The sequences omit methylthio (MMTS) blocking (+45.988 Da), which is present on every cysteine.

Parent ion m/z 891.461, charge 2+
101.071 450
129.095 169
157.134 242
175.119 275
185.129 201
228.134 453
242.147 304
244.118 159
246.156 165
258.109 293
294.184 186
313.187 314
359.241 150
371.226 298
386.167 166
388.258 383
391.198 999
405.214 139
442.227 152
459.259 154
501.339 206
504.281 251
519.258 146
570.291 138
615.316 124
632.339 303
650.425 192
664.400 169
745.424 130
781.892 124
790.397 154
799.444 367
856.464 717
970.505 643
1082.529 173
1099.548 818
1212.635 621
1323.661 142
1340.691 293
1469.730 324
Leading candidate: ALQEQLENGPNTQLAR (high)
Modifications: none | Elemental formula: C74H124N24O27 | Bond coverage: 11 of 15 | Precursor neutral mass: 1780.907 Da | Order not fixed by the main ion series: A1-L2, P10-Q13
Assigned peaks:
101.071: immonium Q
157.134: a2
175.119: y1
185.129: b2
246.156: y2
258.109: int. QE
313.187: b3
359.241: y3
386.167: int. QEQ
442.227: b4
570.291: b5
790.397: y14-H2O++
799.444: y7
856.464: y8
970.505: y9
1082.529: y10-NH3
1099.548: y10
1212.635: y11
1323.661: y12-NH3
1340.691: y12
1469.730: y13

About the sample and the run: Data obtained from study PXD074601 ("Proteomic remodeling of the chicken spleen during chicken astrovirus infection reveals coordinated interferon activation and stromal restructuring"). The sample originates from Gallus gallus. Conditions of this sample: strain: specific-pathogen-free White Leghorn; material: spleen; time: 4 days post-infection. The sample was digested using trypsin. The spectra were recorded on Q Exactive.